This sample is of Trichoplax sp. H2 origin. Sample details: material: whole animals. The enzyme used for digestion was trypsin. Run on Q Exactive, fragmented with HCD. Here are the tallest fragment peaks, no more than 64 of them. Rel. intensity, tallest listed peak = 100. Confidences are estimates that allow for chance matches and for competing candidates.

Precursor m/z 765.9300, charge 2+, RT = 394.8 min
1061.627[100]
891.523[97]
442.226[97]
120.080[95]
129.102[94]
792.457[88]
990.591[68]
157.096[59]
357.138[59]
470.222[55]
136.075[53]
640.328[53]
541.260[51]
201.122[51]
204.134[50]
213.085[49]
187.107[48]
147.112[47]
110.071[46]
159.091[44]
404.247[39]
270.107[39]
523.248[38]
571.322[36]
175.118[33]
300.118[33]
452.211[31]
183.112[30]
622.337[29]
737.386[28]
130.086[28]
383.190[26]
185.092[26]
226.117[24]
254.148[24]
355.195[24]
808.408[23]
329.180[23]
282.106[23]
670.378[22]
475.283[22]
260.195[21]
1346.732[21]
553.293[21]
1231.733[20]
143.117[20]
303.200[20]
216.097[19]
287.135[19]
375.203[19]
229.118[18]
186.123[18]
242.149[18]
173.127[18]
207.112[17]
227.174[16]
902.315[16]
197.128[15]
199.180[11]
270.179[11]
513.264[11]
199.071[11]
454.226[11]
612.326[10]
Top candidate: SPDGLAVVGIFATVGK - 0.99
Mods: none
Calculated monoisotopic mass: 1529.8453 Da
Explained intensity: 73%
Bond coverage: 12 of 15
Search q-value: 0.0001
Source protein: Carbonic anhydrase (TRIADDRAFT_63940, B3RXW0)
Precursor neutral mass: 1529.845 Da
Order not fixed by the main ion series: S1-P2, G9-F11
Peak labels:
1061.627[100] <y11>
891.523[97] <y9>
442.226[97] <a5>
120.080[95] <imm(F)>
129.102[94] <y1-H2O>
792.457[88] <y8>
990.591[68] <y10>
157.096[59] <a2>
357.138[59] <b4>
470.222[55] <b5>
136.075[53] <?>
640.328[53] <b7>
541.260[51] <b6>
201.122[51] <int(TV)>
204.134[50] <y2>
213.085[49] <int(PD)>
187.107[48] <y2-NH3>
147.112[47] <y1>
110.071[46] <?>
159.091[44] <?>
404.247[39] <y4>
270.107[39] <int(PDG)>
523.248[38] <b6-H2O>
571.322[36] <?>
175.118[33] <?>
300.118[33] <b3>
452.211[31] <b5-H2O>
183.112[30] <int(TV-H2O)>
622.337[29] <?>
737.386[28] <?>
130.086[28] <y1-NH3>
383.190[26] <int(PDGL)>
185.092[26] <b2>
226.117[24] <?>
254.148[24] <?>
355.195[24] <?>
808.408[23] <?>
329.180[23] <int(ATVG)>
282.106[23] <b3-H2O>
670.378[22] <?>
475.283[22] <y5>
260.195[21] <?>
1346.732[21] <?>
553.293[21] <int(PDGLAV)>
1231.733[20] <y13>
143.117[20] <?>
303.200[20] <y3>
216.097[19] <?>
287.135[19] <?>
375.203[19] <?>
229.118[18] <?>
186.123[18] <y2-H2O>
242.149[18] <int(GLA)>
173.127[18] <int(TV-CO)>
207.112[17] <?>
227.174[16] <?>
902.315[16] <?>
197.128[15] <?>
199.180[11] <?>
270.179[11] <int(AVV)>
513.264[11] <a6>
199.071[11] <?>
454.226[11] <int(PDGLA)>
612.326[10] <?>